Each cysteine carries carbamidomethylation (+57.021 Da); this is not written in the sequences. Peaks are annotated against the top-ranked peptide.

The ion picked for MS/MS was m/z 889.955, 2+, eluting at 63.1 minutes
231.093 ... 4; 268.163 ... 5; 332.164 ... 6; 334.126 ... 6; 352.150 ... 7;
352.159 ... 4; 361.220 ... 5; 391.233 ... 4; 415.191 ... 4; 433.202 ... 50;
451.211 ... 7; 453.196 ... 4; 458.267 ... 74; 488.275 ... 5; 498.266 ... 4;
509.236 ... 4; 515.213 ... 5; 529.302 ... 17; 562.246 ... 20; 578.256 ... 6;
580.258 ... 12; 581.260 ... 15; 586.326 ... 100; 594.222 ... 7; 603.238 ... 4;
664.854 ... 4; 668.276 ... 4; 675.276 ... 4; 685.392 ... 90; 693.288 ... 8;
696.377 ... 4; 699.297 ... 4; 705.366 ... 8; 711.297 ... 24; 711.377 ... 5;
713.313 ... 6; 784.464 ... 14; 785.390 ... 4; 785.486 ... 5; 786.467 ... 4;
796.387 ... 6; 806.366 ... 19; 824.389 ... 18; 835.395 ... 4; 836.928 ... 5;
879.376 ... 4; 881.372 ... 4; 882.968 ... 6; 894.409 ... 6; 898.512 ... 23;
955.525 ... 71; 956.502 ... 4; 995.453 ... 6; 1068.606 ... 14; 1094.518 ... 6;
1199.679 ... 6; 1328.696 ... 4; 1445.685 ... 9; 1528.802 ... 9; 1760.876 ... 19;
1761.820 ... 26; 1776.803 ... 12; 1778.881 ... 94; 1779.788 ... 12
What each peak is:
- 361.220: y(3)
- 458.267: y(4)
- 529.302: y(5)
- 586.326: y(6)
- 685.392: y(7)
- 784.464: y(8)
- 898.512: y(9)
- 955.525: y(10)
- 1068.606: y(11)
- 1199.679: y(12)
- 1328.696: y(13)
- 664.854: y(13) 2+
- 1528.802: y(15)
- 352.150: b(3)
- 451.211: b(4)
- 580.258: b(5)
- 711.297: b(6)
- 824.389: b(7)
- 995.453: b(9)
- 1094.518: b(10)
- 705.366: y(14)-H2O 2+
- 433.202: b(4)-H2O
- 562.246: b(5)-H2O
- 693.288: b(6)-H2O
- 806.366: b(7)-H2O
- 796.387: a(7)
Rank 1: SYTVEMLGNVVGAPSVR, 99%
Molecular formula: C77H127N21O25S; Calculated monoisotopic mass: 1777.9033 Da

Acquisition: Proteolysis was carried out with trypsin.